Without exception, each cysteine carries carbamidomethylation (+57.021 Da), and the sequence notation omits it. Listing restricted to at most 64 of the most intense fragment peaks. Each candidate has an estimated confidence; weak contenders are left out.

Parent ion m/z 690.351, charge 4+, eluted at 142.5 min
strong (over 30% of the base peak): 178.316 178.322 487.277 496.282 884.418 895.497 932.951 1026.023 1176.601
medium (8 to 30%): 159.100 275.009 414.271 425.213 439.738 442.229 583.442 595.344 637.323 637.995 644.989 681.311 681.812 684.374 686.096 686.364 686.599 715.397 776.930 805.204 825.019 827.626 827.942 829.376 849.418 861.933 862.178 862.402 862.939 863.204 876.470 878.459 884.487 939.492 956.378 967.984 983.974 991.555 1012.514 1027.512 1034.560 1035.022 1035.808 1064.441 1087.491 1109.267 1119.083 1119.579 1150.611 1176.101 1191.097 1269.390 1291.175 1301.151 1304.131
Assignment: HAIGGVLETLPAQMAFLCPNVNSYR
Probability: 90%
Theoretical neutral mass: 2757.3731 Da; Matched intensity: 37%; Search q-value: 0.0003; Order not shown by the fragments: H1-T9, P11-C18, N20-V21, S23-Y24
Annotated peaks:
884.418 → y15^2
496.282 → b10^2
895.497 → c9
932.951 → z16^2
487.277 → b10-H2O^2
1176.601 → c22^2 M+1
1119.579 → c21^2 M+1
1012.514 → c19^2
1176.101 → c22^2
1119.083 → c21^2
849.418 → y7
1301.151 → c24^2
991.555 → b10
159.100 → z1
425.213 → y3
439.738 → b9^2
686.096 → precursor-NH3^4

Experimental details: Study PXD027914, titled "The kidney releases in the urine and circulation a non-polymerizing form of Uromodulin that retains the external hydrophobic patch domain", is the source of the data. Recorded for this sample: organism: Homo sapiens; method: Orbitrap Fusion Lumos, trypsin digest, EThcD. The proteins were cleaved with trypsin. Fragmentation | EThcD.